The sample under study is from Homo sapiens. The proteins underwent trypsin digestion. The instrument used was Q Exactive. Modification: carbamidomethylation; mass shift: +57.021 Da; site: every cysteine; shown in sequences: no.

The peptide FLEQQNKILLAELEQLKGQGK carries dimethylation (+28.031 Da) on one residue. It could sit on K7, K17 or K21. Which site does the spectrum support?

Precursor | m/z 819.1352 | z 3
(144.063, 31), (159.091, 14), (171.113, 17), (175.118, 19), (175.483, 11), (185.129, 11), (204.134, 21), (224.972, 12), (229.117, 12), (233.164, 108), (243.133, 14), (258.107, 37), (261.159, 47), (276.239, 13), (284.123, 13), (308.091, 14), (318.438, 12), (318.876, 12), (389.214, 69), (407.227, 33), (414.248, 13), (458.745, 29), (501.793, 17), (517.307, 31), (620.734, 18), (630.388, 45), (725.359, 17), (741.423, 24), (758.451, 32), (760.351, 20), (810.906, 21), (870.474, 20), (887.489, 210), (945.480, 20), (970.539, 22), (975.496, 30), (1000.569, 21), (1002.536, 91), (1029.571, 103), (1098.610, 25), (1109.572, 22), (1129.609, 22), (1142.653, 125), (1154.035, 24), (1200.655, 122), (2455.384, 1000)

Modification at K7 explains y8 at 887.489, b9 at 1142.653 and y11 at 1200.655; modification at K17 does not. There is a fit between y8 at 887.489, b9 at 1142.653 and y11 at 1200.655 and K7, and none between y8 at 887.489, b9 at 1142.653 and y11 at 1200.655 and K21. K7 carries the modification: FLEQQNK[Dimethyl]ILLAELEQLKGQGK.

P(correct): 85%
What each peak is: 204.134 (y2) | 233.164 (a2) | 261.159 (b2) | 389.214 (y4) | 458.745 (b7^2) | 517.307 (y5) | 630.388 (y6) | 741.423 (y7-17) | 758.451 (y7) | 760.351 (b6) | 870.474 (y8-17) | 887.489 (y8) | 1000.569 (y9) | 1029.571 (b8) | 1129.609 (y10) | 1142.653 (b9) | 1200.655 (y11) | 2455.384 (prec)